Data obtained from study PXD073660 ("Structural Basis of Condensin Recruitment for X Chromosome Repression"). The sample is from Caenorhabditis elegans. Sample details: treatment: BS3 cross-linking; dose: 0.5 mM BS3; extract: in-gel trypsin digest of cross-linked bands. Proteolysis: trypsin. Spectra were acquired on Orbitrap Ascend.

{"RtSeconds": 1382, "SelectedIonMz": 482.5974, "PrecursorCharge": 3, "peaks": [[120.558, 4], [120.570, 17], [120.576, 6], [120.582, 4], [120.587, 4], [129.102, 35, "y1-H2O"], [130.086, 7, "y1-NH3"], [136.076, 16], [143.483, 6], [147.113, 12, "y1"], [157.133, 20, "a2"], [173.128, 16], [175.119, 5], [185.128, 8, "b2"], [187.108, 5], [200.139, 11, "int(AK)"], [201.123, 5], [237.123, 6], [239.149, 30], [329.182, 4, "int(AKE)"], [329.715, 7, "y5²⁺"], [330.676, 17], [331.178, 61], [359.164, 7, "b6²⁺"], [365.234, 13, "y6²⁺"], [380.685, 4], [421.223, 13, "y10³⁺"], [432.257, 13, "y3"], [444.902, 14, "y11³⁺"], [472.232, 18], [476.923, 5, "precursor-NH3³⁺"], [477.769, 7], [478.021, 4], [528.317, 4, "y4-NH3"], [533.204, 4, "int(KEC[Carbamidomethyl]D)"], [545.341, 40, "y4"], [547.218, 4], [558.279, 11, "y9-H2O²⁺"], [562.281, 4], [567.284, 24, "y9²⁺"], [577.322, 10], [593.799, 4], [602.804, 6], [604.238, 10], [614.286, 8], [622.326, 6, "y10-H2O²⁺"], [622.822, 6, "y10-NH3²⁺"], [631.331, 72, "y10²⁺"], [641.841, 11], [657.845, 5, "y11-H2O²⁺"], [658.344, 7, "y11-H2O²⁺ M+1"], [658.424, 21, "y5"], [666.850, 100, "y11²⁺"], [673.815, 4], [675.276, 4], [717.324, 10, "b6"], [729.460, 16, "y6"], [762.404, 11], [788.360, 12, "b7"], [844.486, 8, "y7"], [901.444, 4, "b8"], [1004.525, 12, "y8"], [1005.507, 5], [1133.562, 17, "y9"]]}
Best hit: IAKEC[Carbamidomethyl]DALIREK, very high, 99%
Modifications: carbamidomethylation on C5; Monoisotopic mass: 1444.7708 Da; Backbone bonds with an ion: 10 of 11; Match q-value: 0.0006; Precursor neutral mass: 1444.770 Da; Order taken from the database: R10-E11